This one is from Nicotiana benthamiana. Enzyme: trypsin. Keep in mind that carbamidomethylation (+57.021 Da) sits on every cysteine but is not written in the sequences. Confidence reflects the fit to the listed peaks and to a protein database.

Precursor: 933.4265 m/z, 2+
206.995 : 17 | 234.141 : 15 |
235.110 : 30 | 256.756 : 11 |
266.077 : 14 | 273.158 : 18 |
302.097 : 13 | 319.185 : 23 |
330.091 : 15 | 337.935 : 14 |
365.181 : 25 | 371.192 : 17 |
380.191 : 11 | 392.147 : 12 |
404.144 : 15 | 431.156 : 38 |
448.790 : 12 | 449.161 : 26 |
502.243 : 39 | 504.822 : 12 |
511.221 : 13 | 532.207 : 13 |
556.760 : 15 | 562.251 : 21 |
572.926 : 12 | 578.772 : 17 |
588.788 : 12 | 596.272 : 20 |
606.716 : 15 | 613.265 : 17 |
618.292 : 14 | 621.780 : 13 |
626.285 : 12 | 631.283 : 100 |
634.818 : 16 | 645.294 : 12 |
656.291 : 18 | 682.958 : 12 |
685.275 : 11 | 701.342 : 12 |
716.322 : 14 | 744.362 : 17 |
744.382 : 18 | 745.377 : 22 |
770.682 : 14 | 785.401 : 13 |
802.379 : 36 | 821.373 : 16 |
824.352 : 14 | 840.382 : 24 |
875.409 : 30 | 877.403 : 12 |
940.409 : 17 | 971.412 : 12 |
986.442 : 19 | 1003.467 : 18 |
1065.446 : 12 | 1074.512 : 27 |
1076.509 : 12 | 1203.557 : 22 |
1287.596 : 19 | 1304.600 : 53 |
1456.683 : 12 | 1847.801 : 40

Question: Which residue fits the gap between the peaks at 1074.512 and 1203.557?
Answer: The gap equals 129.045 and corresponds to glutamate (E), which has a residue mass of 129.043.

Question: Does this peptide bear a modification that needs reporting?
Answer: Nope.

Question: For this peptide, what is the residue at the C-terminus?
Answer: Lysine, written K.

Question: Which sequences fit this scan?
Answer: FDEGLTEAQMIEHMSK [near certain]

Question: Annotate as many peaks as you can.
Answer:
y5	631.283
y11	1304.600
y4	502.243
b4-H2O	431.156
y14²⁺	802.379
y7	875.409
a2	235.110
y9	1074.512
b4	449.161
y3	365.181
y10	1203.557
b5	562.251
y11-NH3	1287.596
y8-NH3	986.442
y8	1003.467
y5-H2O	613.265
y6	744.362
y2	234.141
int DEG	302.097
b6-H2O	645.294
y13-H2O	1456.683
b3	392.147
int IEH	380.191

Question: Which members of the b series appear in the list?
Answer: b3, b4 and b5.